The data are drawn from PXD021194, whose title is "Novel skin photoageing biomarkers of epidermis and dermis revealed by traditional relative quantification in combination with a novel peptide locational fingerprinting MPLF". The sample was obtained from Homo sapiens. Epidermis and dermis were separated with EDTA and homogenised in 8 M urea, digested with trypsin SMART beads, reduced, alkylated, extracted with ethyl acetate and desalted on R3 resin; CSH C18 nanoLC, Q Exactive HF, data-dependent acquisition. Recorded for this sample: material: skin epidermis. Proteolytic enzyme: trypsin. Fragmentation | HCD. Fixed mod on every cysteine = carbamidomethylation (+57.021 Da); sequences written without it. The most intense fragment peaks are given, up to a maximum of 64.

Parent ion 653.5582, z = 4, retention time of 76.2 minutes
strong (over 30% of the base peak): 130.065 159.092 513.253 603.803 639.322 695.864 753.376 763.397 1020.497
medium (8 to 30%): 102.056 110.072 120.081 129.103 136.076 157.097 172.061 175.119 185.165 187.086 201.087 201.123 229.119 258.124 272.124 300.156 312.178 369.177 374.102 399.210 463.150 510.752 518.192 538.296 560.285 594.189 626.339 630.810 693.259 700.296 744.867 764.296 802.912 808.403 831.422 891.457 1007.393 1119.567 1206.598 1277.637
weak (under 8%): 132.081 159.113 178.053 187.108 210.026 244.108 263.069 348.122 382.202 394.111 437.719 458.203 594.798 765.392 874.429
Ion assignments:
175.119: y1
312.178: y2
399.210: y3
513.253: y4
626.339: y5
763.397: y6
382.202: y6^2+
891.457: y7
1020.497: y8
510.752: y8^2+
1119.567: y9
560.285: y9^2+
1206.598: y10
603.803: y10^2+
1277.637: y11
639.322: y11^2+
695.864: y12^2+
753.376: y13^2+
802.912: y14^2+
831.422: y15^2+
201.087: b2
348.122: b3
463.150: b4
594.189: b5
693.259: b6
764.296: b7
1007.393: b9
874.429: y7-NH3
437.719: y7-NH3^2+
594.798: y10-H2O^2+
630.810: y11-NH3^2+
744.867: y13-NH3^2+
700.296: b7-CH4SO
129.103: internal-GV-CO
157.097: internal-GV
159.113: internal-SV-CO
187.108: internal-SV
201.123: internal-DL-CO
229.119: internal-DL
244.108: internal-WG
258.124: internal-AW
263.069: internal-M[Oxidation]D
272.124: internal-GVD
300.156: internal-DLA
394.111: internal-M[Oxidation]DM
458.203: internal-WGVD
102.056: imm. E
110.072: imm. H
159.092: imm. W
Possible peptides: {"AEM[Oxidation]DMVAWGVDLASVEQHINSHR": "98%"}
Modifications: oxidation on M3; Precursor error: +3.1 ppm; Measured neutral mass: 2610.204 Da; Stretches of unproven order: A1-E2